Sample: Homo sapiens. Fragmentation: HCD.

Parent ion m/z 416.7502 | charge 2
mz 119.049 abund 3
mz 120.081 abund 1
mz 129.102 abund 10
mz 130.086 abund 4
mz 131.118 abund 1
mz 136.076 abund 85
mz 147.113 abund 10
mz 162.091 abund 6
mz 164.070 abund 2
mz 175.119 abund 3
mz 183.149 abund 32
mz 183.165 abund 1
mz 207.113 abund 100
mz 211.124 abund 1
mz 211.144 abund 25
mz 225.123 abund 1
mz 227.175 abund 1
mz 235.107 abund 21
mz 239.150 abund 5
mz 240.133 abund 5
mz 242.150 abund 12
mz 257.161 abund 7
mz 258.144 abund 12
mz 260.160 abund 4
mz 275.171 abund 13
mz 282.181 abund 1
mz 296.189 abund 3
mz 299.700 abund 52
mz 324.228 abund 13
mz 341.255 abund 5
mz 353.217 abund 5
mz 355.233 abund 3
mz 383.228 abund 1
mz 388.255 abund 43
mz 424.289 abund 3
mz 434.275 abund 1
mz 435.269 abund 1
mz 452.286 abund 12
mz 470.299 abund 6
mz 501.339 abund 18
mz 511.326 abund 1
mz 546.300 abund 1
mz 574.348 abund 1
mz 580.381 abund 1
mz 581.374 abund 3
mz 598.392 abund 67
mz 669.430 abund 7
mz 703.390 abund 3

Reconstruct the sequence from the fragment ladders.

For precursor m/z 416.7502 and charge 2+: neutral mass 831.486 Da.

y series, reading in from the C-terminus, initial value water plus a proton (19.018):
y1 147.113: +128.095 = K
y2 275.171: +128.058 = Q
y3 388.255: +113.084 = L/I
y4 501.339: +113.084 = L/I
y5 598.392: +97.053 = P
y6 669.430: +71.038 = A
Step from the final y ion to the whole peptide (MH+): 163.06 = Y

Matched to YAPILQK, 831.485 Da calc. These steps cannot tell L from I.

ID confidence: 99%
Peaks accounted for: 129.102 = y(1)-H2O | 130.086 = y(1)-NH3 | 136.076 = Y immonium | 147.113 = y(1) | 183.149 = int PI-CO | 207.113 = a(2) | 211.144 = int PI | 227.175 = int IL | 235.107 = b(2) | 242.150 = int LQ | 257.161 = y(2)-H2O | 258.144 = y(2)-NH3 | 275.171 = y(2) | 282.181 = int API | 299.700 = y(5)^2 | 324.228 = int PIL | 355.233 = int ILQ | 388.255 = y(3) | 452.286 = int PILQ | 501.339 = y(4) | 598.392 = y(5) | 669.430 = y(6)